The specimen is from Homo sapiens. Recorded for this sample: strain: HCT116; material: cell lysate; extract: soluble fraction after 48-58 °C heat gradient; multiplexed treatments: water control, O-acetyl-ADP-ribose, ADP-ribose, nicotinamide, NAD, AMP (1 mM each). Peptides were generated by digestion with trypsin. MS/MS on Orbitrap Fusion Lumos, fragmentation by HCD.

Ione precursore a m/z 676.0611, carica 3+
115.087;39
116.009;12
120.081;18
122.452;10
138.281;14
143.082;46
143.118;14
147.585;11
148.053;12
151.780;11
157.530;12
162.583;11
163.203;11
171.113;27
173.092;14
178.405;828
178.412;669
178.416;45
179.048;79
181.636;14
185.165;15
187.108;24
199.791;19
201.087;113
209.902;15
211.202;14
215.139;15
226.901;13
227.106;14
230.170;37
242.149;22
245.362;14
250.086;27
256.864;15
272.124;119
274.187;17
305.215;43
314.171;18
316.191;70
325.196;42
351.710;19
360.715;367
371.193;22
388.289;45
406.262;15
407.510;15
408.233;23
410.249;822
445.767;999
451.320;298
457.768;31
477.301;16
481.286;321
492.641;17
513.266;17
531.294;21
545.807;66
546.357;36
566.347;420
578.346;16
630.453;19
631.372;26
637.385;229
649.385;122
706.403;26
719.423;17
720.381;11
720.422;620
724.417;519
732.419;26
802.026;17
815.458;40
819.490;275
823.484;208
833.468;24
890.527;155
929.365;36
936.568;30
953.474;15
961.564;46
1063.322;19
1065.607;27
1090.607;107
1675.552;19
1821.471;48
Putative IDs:
1. (tmtpro)-TATAAVAAELVSADK(tmtpro)	secure, 99%
Modified residues: a TMTpro tag on the N-terminus and a TMTpro tag on K15 | Formula: C76[13C]14H154N18[15N]4O29 | Mass error: +0.6 ppm | Explained intensity: 38% | Backbone bonds with an ion: 14 of 14 | Species: Homo sapiens | Residues the ladder does not order: none
Labelled peaks: 720.422 b5 | 724.417 y4 | 566.347 y2 | 451.320 y1 | 819.490 b6 | 637.385 y3 | 823.484 y5 | 890.527 b7 | 649.385 b4 | 272.124 AAE internal | 1090.607 b9 | 961.564 b8 | 305.215 tag ion | 936.568 y6 | 1065.607 y7 | 706.403 y4-H2O | 631.372 b4-H2O | 242.149 AAV internal | 371.193 VAAE internal | 314.171 AEL internal | 477.301 b2 | 578.346 b3 | 406.262 b1